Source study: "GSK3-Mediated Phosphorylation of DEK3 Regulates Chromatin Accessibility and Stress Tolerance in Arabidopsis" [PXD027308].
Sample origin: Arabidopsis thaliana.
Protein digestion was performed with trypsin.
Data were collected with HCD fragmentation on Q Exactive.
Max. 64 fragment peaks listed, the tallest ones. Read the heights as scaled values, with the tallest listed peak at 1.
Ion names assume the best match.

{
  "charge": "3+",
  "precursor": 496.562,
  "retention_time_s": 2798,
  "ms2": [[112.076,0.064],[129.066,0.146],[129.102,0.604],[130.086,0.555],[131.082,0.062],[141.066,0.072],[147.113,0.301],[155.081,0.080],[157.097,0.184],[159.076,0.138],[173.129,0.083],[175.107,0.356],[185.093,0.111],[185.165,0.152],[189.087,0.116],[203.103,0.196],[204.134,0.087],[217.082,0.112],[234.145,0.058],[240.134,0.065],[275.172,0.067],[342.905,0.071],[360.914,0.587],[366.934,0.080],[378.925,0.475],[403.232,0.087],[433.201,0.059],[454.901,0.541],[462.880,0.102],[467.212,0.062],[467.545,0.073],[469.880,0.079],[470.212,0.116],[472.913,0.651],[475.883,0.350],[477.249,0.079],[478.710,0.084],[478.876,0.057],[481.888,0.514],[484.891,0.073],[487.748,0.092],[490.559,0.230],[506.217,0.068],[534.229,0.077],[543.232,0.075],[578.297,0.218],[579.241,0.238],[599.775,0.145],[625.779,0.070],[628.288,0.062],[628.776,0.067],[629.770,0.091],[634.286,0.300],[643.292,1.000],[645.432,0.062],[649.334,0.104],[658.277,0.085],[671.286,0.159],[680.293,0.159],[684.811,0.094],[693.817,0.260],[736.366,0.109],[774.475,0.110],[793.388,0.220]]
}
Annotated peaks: 147.113: y1 +K, 204.134: y2 +G, 275.172: y3 +A, 477.249: y5 +AM, 478.710: y9(2+), 543.232: y10(2+) +E, 599.775: y11(2+) +L, 643.292: y12(2+) +S, 693.817: y13(2+) +T, 462.880: y13(3+), 203.103: b2 +TT, 506.217: b9(2+), 671.286: b13(2+), 129.102: y1-18, 130.086: y1-17, 534.229: y10-18(2+), 634.286: y12-18(2+), 684.811: y13-18(2+), 185.093: b2-18, 175.107: a2, 490.559: p-18(3+)
Peptide candidates:
* TTSLEKPSEAMAGK, carrying a calcium ion in place of two protons (+37.947 Da) at an undetermined site 0.90
Observed mass: 1486.664 Da